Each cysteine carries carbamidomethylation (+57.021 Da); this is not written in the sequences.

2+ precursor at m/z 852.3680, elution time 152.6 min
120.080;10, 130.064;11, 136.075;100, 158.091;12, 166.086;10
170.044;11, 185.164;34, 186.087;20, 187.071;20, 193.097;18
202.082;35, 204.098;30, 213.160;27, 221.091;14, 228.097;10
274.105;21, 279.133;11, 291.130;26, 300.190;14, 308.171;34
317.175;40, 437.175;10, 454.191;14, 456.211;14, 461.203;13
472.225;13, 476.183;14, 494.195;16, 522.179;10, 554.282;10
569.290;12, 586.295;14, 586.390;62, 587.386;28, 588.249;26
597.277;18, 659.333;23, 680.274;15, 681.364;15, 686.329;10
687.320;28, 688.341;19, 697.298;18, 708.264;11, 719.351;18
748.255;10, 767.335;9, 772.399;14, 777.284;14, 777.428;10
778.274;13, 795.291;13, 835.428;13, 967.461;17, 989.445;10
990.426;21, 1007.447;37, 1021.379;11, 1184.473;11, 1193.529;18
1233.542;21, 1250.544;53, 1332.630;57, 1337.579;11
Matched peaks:
136.08 imm Y
185.16 a2
186.09 y2-H2O
187.07 y2-NH3
204.10 y2
213.16 b2
274.11 y3-NH3
291.13 y3
300.19 b3
454.19 y4
522.18 int(YDNE)
680.27 y6-NH3
697.30 y6
989.45 b8-H2O
990.43 b8-NH3
1007.45 b8
1193.53 b9
1250.54 b10
Likeliest peptide: VLSWYDNEWGYSNA (99%)
Backbone bonds with an ion: 7 of 13 | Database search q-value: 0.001 | Precursor neutral mass: 1702.721 Da | Specificity: one end was not made by the enzyme

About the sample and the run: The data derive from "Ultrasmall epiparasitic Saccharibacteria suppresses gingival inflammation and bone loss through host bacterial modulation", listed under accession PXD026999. The sample was taken from Schaalia odontolytica. Sample details: material: cell wall; medium: brain heart infusion (BHI) broth; time: 24 h growth; extract: mutanolysin-released cell wall proteins. Protein digestion was performed with trypsin. The measurements were made on Orbitrap Fusion.